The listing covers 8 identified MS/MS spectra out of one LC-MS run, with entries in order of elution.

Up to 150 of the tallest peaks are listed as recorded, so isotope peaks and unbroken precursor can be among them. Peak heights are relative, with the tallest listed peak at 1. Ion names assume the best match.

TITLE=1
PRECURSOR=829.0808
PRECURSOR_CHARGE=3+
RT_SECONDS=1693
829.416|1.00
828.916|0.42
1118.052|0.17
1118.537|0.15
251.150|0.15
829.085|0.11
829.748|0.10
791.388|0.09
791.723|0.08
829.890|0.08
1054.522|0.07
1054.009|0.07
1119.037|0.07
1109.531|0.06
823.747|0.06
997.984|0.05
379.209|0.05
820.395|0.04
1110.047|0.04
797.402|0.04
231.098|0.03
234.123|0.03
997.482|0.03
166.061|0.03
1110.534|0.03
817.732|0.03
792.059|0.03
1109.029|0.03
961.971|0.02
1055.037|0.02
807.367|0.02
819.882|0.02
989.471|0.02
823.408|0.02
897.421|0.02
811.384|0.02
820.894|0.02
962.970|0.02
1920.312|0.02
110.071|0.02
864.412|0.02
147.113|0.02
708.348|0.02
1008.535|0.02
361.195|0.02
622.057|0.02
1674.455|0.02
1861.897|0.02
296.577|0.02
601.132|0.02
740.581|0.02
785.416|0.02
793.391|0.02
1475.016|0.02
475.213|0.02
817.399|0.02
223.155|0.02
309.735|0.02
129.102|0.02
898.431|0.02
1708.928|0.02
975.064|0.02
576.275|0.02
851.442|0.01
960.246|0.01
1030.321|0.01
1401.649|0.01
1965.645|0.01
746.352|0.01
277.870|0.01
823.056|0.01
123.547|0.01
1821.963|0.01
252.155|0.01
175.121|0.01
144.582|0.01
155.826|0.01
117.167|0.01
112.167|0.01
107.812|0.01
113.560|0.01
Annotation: y(1) (147.113); y(8) (793.391); y(16)++ (897.421); y(17)++ (961.971); y(18)++ (997.482); y(19)++ (1054.009); y(20)++ (1118.052); y(21)+++ (791.388); b(2) (251.150); b(3) (379.209); b(13)++ (797.402); y(1)-H2O (129.102); y(20)-H2O++ (1109.029); y(20)-NH3++ (1109.531); b(3)-H2O (361.195); a(2) (223.155); precursor-NH3+++ (823.408); precursor+++ (829.085); H immonium (110.071); b(2) iso1 (252.155); y(21)+++ iso1 (791.723); y(21)+++ iso2 (792.059); precursor-NH3+++ iso1 (823.747); y(18)++ iso1 (997.984)
Peptide matches:
#1 LHQLAELRQQSEC[+57.0215]VSGNGPAYK [fairly high]
Intensity explained: 30%

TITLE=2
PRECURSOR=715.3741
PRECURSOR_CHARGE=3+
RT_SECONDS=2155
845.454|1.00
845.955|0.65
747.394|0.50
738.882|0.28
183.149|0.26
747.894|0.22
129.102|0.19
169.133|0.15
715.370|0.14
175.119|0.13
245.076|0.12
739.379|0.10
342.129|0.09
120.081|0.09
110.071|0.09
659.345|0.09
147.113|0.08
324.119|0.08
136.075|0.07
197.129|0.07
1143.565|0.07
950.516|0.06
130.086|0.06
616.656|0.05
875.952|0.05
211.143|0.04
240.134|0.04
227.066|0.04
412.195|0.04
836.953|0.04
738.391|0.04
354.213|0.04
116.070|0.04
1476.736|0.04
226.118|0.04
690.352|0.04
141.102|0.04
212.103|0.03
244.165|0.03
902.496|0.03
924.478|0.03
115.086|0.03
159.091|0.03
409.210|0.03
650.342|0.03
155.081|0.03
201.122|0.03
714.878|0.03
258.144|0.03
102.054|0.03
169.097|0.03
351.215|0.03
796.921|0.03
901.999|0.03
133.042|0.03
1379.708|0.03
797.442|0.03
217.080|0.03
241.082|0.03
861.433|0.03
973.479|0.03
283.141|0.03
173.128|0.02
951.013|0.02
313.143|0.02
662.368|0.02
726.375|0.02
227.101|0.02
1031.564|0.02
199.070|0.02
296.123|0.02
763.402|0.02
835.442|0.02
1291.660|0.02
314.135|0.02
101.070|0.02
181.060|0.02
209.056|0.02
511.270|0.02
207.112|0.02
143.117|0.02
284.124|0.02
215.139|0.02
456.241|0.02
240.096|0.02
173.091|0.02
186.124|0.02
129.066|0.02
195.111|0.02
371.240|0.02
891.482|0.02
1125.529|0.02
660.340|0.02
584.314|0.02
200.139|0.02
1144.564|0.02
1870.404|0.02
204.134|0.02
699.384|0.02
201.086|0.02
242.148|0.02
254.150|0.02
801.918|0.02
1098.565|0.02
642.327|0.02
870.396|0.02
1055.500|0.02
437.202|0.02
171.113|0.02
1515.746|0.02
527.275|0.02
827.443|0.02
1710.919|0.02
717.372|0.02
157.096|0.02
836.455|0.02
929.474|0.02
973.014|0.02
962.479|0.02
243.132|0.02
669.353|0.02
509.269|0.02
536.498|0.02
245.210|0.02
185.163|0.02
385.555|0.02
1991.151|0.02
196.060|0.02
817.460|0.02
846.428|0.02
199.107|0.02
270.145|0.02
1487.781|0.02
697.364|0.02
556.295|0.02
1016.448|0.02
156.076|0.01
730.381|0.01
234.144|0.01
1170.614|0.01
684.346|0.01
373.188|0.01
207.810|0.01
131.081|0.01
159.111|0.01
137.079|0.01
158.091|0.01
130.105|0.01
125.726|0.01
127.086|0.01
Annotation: y(1) (175.119); y(3) (371.240); y(3)++ (186.124); y(7) (659.345); y(11) (973.479); y(13) (1143.565); y(14)++ (650.342); y(16)++ (747.394); y(17)++ (796.921); y(19)++ (901.999); y(20)++ (950.516); b(2) (245.076); b(3) (342.129); y(1)-NH3 (158.091); y(3)-NH3 (354.213); y(6)-H2O (584.314); y(7)-NH3 (642.327); y(15)-NH3 (1379.708); y(15)-NH3++ (690.352); y(16)-NH3 (1476.736); y(16)-H2O++ (738.391); y(16)-NH3++ (738.882); y(18)-NH3++ (836.953); b(2)-H2O (227.066); b(3)-H2O (324.119); b(4)-H2O (437.202); b(7)-H2O (730.381); a(1) (102.054); a(2) (217.080); a(3) (314.135); precursor+++ (715.370); internal-GA-CO (101.070); internal-GA (129.066); internal-GL-CO (143.117); internal-PV-CO (169.133); internal-GL (171.113); internal-PI-CO (183.149); internal-PP (195.111); internal-PV (197.129); internal-PI (211.143); internal-LGA (242.148); internal-PPR (351.215); y(16)-NH3++ iso1 (739.379); y(16)++ iso1 (747.894); y(19)++ iso1 (902.496); y(20)++ iso1 (951.013); y(13) iso1 (1144.564)
Peptide matches:
#1 EDPIPVPPRGLGAGEGSGSPVR [fairly high]
Intensity explained: 43%

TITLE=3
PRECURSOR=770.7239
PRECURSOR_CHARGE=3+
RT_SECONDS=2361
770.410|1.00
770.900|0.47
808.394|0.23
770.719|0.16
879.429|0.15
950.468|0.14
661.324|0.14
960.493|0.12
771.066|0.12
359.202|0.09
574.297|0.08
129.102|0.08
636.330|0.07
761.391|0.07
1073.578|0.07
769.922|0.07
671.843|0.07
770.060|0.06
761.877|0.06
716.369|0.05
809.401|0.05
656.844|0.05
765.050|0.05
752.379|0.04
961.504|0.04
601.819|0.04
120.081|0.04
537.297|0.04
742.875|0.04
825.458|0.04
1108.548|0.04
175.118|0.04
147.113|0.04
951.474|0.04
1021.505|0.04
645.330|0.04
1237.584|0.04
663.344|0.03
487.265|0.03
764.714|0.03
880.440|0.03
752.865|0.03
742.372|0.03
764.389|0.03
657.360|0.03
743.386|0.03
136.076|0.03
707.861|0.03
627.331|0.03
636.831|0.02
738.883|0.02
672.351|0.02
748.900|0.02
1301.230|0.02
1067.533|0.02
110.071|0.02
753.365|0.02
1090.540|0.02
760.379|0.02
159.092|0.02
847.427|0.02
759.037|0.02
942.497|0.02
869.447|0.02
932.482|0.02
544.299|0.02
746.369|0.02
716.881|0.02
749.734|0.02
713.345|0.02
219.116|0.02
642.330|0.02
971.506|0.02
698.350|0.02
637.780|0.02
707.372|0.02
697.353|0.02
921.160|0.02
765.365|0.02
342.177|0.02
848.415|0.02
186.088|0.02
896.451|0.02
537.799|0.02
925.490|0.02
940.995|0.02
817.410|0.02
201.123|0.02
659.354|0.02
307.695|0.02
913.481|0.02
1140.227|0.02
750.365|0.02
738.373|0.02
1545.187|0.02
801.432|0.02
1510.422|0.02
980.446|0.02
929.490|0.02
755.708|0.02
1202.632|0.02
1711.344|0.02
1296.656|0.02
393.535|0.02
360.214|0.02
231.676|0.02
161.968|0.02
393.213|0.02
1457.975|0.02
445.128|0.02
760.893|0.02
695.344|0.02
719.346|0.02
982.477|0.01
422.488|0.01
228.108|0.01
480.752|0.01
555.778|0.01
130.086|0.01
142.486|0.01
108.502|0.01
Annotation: y(1) (175.118); y(3) (359.202); y(4) (487.265); y(5) (574.297); y(6) (661.324); y(7) (808.394); y(8) (879.429); y(9) (950.468); y(10) (1021.505); y(11) (1108.548); y(12) (1237.584); b(7) (760.379); b(8) (847.427); b(9) (960.493); b(9)++ (480.752); b(10) (1073.578); b(10)++ (537.297); b(11) (1202.632); b(11)++ (601.819); b(12)++ (645.330); b(14)++ (716.369); y(3)-NH3 (342.177); y(11)-H2O (1090.540); y(16)-H2O++ (817.410); b(7)-H2O (742.372); b(9)-H2O (942.497); b(12)-H2O++ (636.330); b(13)-H2O++ (671.843); b(14)-H2O++ (707.372); b(14)-NH3++ (707.861); b(15)-H2O++ (742.875); precursor-H2O+++ (764.714); precursor-NH3+++ (765.050); precursor+++ (770.719); internal-SI (201.123); F immonium (120.081); b(10)++ iso1 (537.799); b(12)-H2O++ iso1 (636.831); b(13)-H2O++ iso1 (672.351); y(7) iso1 (809.401); y(8) iso1 (880.440); y(9) iso1 (951.474); b(9) iso1 (961.504)
Peptide matches:
#1 TDSIKNTSLIESAAAFSSQPSR [high]
Intensity explained: 41%

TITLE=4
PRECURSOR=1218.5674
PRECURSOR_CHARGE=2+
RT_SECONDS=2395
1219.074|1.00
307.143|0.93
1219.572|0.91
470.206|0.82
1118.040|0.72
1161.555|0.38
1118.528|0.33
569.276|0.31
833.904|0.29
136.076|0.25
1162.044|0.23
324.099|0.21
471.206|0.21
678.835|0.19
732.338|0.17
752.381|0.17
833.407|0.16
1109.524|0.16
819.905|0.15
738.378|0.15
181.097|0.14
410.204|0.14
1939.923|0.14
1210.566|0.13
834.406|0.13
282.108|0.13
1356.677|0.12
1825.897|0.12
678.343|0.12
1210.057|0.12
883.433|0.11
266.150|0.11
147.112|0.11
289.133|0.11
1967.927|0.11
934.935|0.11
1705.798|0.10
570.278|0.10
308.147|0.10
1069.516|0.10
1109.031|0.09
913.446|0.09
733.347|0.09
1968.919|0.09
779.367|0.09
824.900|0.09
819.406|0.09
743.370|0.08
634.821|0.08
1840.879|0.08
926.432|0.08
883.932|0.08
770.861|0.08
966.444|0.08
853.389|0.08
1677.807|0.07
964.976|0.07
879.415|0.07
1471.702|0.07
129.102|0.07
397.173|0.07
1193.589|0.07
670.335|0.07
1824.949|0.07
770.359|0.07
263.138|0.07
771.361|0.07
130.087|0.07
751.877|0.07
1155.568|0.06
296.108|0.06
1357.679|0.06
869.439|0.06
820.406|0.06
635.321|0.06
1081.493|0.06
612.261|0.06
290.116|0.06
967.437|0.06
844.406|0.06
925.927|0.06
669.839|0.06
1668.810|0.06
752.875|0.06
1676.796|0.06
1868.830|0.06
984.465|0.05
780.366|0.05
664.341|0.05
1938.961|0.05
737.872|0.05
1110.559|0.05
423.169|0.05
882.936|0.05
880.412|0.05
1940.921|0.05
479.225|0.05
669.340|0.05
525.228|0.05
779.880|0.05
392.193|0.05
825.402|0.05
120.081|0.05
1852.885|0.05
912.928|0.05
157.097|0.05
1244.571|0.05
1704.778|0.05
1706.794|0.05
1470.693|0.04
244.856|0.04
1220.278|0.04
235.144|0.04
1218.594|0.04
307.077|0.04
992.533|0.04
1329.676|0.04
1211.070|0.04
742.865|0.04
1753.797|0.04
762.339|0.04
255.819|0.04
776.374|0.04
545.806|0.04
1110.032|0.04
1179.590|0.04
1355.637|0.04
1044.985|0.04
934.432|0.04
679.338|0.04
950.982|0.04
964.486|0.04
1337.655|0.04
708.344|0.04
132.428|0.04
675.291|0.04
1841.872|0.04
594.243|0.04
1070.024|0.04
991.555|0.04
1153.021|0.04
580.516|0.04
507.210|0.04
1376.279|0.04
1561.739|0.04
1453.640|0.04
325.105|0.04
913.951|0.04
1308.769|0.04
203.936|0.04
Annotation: y(1) (147.112); y(2) (307.143); y(3) (470.206); y(4) (569.276); y(5) (732.338); y(6) (879.415); y(7) (966.444); y(15)++ (912.928); b(4) (397.173); b(6) (525.228); b(7) (612.261); b(13) (1193.589); b(14)++ (678.835); b(15) (1470.693); b(16)++ (779.367); b(17) (1704.778); b(18)++ (934.432); y(1)-H2O (129.102); y(1)-NH3 (130.087); y(2)-H2O (289.133); y(2)-NH3 (290.116); y(20)-NH3++ (1109.031); b(3)-H2O (282.108); b(6)-H2O (507.210); b(7)-H2O (594.243); b(9)-H2O (762.339); b(16)-H2O++ (770.359); b(16)-NH3++ (770.861); b(18)-NH3++ (925.927); a(17) (1676.796); precursor-NH3++ (1210.057); internal-PPA (266.150); internal-FYV (410.204); internal-VYC[+57.0215] (423.169); F immonium (120.081); Y immonium (136.076); y(2) iso1 (308.147); y(3) iso1 (471.206); y(4) iso1 (570.278); b(14)++ iso1 (679.338); y(5) iso1 (733.347); b(16)-NH3++ iso1 (771.361); y(6) iso1 (880.412); b(18)-NH3++ iso1 (926.432); y(20)-NH3++ iso1 (1109.524); y(20)-NH3++ iso2 (1110.032); precursor-NH3++ iso1 (1210.566); precursor-NH3++ iso2 (1211.070); b(15) iso1 (1471.702); a(17) iso1 (1677.807)
Peptide matches:
#1 DSPPAGSPAGRSIYNSFYVYC[+57.0215]K [high]
Intensity explained: 38%

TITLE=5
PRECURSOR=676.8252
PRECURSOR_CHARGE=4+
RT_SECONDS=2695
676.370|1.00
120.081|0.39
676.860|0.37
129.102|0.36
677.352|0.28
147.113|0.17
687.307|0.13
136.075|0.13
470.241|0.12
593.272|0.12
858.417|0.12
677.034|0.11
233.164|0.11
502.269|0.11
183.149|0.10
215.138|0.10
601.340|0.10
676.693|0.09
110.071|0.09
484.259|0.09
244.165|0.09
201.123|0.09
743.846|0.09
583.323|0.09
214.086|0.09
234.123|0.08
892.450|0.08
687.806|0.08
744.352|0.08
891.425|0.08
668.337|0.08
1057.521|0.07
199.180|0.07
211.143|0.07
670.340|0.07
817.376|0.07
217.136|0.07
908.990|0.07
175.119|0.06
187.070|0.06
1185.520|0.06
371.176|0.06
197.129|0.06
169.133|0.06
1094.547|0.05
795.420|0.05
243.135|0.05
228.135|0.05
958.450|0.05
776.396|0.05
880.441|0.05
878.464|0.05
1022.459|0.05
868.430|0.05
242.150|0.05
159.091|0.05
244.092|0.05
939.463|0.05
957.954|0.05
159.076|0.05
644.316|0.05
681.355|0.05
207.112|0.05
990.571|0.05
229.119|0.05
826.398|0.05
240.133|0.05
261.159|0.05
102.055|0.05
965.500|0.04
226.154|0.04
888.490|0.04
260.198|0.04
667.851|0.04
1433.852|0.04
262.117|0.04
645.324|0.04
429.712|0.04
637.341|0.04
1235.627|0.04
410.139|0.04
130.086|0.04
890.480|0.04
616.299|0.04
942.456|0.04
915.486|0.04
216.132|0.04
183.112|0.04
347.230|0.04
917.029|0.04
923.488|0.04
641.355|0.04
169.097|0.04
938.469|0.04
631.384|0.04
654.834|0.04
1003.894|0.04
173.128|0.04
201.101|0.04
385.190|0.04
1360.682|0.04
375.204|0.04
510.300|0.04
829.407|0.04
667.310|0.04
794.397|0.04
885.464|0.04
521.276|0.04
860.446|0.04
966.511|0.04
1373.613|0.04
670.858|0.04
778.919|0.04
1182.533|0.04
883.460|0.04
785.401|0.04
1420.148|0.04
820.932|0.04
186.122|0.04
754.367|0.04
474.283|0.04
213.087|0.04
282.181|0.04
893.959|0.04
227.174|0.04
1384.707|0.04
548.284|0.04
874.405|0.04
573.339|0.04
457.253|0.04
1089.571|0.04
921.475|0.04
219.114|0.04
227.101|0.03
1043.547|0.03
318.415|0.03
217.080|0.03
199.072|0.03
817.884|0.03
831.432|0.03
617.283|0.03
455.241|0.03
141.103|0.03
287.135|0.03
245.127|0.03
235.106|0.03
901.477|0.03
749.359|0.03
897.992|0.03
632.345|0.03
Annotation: y(1) (147.113); y(2) (260.198); y(3) (347.230); y(4) (510.300); y(6) (776.396); y(7) (891.425); y(8) (1022.459); y(9) (1185.520); y(9)++ (593.272); y(11) (1373.613); y(11)++ (687.307); y(12)++ (743.846); y(13)++ (817.376); y(14)++ (874.405); y(15)+++ (616.299); b(2) (243.135); b(3)++ (186.122); b(7) (858.417); b(7)++ (429.712); y(1)-H2O (129.102); y(1)-NH3 (130.086); b(8)-H2O (939.463); b(8)-H2O++ (470.241); a(2) (215.138); internal-NFL (375.204); internal-YMD (410.139); E immonium (102.055); H immonium (110.071); F immonium (120.081); Y immonium (136.075); y(11)++ iso1 (687.806); y(12)++ iso1 (744.352); y(13)++ iso1 (817.884)
Peptide matches:
#1 IEKTQEEVNFLSTYMDHEYSIK [high]
Intensity explained: 28%

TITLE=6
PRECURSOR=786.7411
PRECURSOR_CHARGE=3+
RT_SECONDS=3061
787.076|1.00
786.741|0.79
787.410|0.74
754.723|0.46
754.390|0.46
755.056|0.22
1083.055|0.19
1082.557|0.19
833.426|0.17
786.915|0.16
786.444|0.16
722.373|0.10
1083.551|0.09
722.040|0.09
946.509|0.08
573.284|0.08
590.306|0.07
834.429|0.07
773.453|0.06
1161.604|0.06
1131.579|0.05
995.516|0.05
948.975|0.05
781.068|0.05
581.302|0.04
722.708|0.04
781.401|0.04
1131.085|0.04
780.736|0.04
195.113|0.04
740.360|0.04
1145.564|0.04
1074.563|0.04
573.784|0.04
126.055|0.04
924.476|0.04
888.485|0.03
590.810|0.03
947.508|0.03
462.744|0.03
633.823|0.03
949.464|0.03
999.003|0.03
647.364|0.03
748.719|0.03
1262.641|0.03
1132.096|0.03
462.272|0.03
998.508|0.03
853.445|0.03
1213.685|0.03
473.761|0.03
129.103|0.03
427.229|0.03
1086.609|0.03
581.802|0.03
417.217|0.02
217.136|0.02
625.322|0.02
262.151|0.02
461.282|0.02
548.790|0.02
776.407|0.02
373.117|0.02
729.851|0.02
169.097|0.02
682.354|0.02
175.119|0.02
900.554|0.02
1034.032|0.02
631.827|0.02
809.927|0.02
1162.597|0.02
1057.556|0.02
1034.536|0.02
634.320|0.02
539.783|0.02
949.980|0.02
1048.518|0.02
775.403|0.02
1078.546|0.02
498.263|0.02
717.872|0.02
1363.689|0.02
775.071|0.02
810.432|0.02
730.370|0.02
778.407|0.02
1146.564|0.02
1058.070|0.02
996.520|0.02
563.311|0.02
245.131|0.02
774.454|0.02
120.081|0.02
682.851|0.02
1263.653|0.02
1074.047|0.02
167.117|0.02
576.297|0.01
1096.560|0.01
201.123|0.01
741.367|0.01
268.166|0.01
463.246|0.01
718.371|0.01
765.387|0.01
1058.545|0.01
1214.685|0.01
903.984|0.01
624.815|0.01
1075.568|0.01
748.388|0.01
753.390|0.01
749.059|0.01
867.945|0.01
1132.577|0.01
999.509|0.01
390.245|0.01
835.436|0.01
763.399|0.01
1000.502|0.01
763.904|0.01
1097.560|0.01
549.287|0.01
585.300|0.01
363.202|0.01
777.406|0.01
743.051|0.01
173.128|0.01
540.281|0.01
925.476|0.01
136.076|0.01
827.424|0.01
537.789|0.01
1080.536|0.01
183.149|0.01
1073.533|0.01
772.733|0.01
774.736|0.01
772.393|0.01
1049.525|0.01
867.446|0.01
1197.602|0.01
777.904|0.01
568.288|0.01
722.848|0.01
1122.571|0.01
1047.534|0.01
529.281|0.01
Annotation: y(1) (175.119); y(2) (262.151); y(3) (390.245); y(4) (461.282); y(5) (647.364); y(6) (776.407); y(7) (833.426); y(7)++ (417.217); y(8) (946.509); y(8)++ (473.761); y(9) (1074.563); y(9)++ (537.789); y(10) (1161.604); y(10)++ (581.302); y(11) (1262.641); y(11)++ (631.827); y(12) (1363.689); y(12)++ (682.354); y(13)++ (717.872); y(14)++ (753.390); y(15)++ (809.927); y(16)++ (867.446); y(17)++ (948.975); y(18)++ (998.508); y(19)++ (1034.032); y(20)++ (1082.557); y(20)+++ (722.040); y(21)++ (1131.085); y(21)+++ (754.390); b(2) (195.113); b(4) (363.202); b(5) (462.272); b(6) (625.322); b(7) (740.360); b(8) (853.445); b(9) (924.476); b(10) (995.516); b(11) (1096.560); b(12) (1197.602); y(9)-NH3 (1057.556); y(9)-NH3++ (529.281); y(20)-H2O++ (1073.533); y(20)-NH3++ (1074.047); y(21)-NH3++ (1122.571); b(11)-H2O (1078.546); a(2) (167.117); precursor-H2O+++ (780.736); precursor+++ (786.741); internal-PA (169.097); internal-PAV (268.166); Y immonium (136.076); y(10)++ iso1 (581.802); y(12)++ iso1 (682.851); y(13)++ iso1 (718.371); y(20)+++ iso1 (722.373); y(20)+++ iso2 (722.708); b(7) iso1 (741.367); y(21)+++ iso1 (754.723); y(21)+++ iso2 (755.056); y(6) iso1 (777.406); precursor-H2O+++ iso1 (781.068); precursor-H2O+++ iso2 (781.401); precursor+++ iso1 (787.076); precursor+++ iso2 (787.410); y(15)++ iso1 (810.432); y(7) iso1 (834.429); y(7) iso2 (835.436); y(16)++ iso1 (867.945); b(9) iso1 (925.476); y(8) iso1 (947.508); b(10) iso1 (996.520); y(18)++ iso1 (999.003); y(18)++ iso2 (999.509); y(19)++ iso1 (1034.536); y(9) iso1 (1075.568); y(20)++ iso1 (1083.055); y(20)++ iso2 (1083.551); b(11) iso1 (1097.560); y(21)++ iso1 (1131.579); y(11) iso1 (1263.653)
Peptide matches:
#1 PPPAVYDLAATTSQLGEWAKSR [high]
Intensity explained: 78%

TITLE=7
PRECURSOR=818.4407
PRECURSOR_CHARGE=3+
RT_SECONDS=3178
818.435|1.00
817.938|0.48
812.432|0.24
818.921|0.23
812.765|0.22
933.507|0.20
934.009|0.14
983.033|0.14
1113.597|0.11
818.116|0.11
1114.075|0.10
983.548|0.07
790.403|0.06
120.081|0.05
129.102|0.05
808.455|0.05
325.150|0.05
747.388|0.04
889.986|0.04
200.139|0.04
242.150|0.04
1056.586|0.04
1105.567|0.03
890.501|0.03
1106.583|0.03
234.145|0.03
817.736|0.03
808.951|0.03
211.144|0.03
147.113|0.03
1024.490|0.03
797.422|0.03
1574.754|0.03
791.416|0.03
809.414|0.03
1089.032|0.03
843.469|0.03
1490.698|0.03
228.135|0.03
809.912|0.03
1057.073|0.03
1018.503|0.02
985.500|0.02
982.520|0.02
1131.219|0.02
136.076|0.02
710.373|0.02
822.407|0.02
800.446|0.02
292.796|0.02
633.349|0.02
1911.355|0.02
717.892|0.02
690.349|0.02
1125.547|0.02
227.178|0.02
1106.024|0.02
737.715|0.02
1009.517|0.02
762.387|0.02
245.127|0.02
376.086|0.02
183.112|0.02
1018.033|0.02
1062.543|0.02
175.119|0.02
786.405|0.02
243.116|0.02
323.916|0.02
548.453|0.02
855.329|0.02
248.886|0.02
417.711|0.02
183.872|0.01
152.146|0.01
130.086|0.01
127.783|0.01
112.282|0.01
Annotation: y(1) (147.113); y(2) (234.145); y(7) (747.388); y(15)++ (808.455); y(16)++ (889.986); y(17)++ (933.507); y(18)++ (983.033); y(20)++ (1113.597); b(2) (228.135); b(14)++ (797.422); y(1)-H2O (129.102); y(1)-NH3 (130.086); b(3)-NH3 (325.150); a(2) (200.139); precursor-H2O+++ (812.432); precursor+++ (818.435); internal-LP (211.144); internal-QL (242.150); F immonium (120.081); Y immonium (136.076); y(15)++ iso1 (808.951); precursor-H2O+++ iso1 (812.765); y(17)++ iso1 (934.009)
Peptide matches:
#1 QVNFVSYVQLTSRALPSLTDSK [fairly high]
Intensity explained: 55%

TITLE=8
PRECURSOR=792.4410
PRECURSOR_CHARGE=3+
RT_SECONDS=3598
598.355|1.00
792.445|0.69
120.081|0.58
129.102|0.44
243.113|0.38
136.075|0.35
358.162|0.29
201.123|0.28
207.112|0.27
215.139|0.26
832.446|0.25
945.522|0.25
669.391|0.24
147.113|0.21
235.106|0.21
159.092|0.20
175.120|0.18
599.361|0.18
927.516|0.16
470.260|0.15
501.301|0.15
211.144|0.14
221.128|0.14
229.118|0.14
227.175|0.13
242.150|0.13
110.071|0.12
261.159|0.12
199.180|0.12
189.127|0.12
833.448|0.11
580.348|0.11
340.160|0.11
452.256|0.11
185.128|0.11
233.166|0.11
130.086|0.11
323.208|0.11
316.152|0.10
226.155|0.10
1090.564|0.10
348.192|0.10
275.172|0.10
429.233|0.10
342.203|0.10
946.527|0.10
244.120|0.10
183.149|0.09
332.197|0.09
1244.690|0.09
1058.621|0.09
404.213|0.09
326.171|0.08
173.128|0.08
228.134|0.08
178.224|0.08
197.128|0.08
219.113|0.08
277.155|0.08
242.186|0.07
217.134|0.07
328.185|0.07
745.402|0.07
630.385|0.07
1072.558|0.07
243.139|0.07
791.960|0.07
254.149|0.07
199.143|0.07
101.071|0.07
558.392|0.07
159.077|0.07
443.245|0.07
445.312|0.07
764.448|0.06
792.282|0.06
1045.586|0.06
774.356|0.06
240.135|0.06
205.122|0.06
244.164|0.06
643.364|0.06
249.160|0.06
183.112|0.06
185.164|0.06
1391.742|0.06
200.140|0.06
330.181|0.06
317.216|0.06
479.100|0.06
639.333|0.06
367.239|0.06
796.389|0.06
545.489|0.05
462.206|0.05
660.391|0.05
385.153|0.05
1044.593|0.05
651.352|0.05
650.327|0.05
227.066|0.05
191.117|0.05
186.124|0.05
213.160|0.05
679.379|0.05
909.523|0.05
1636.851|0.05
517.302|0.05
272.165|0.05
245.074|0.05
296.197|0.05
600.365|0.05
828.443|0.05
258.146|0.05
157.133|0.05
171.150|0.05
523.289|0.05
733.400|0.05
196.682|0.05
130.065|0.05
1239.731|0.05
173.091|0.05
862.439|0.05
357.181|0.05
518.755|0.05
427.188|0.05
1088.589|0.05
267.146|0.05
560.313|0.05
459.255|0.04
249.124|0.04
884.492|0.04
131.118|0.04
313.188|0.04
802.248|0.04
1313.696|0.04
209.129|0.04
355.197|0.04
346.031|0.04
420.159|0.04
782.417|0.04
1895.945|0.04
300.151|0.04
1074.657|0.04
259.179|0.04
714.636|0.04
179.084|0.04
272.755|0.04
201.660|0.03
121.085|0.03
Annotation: y(1) (147.113); y(3) (275.172); y(4) (404.213); y(5) (517.302); y(6) (630.385); y(7) (745.402); y(8) (832.446); y(9) (945.522); y(10) (1044.593); y(12)++ (643.364); b(3) (328.185); b(9) (927.516); b(10) (1090.564); y(1)-H2O (129.102); y(1)-NH3 (130.086); y(2)-H2O (200.140); y(2)-NH3 (201.123); y(3)-NH3 (258.146); b(10)-H2O (1072.558); b(12)-H2O (1313.696); Q immonium (101.071); Y immonium (136.075); y(8) iso1 (833.448); y(9) iso1 (946.527)
Peptide matches:
#1 VDILKGATEYIQVLSDLLEGAK [high]
Intensity explained: 21%

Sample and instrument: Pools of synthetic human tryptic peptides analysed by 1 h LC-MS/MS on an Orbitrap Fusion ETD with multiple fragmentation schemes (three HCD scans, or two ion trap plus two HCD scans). Ion dissociation was performed by HCD. Origin: chemical peptide synthesis.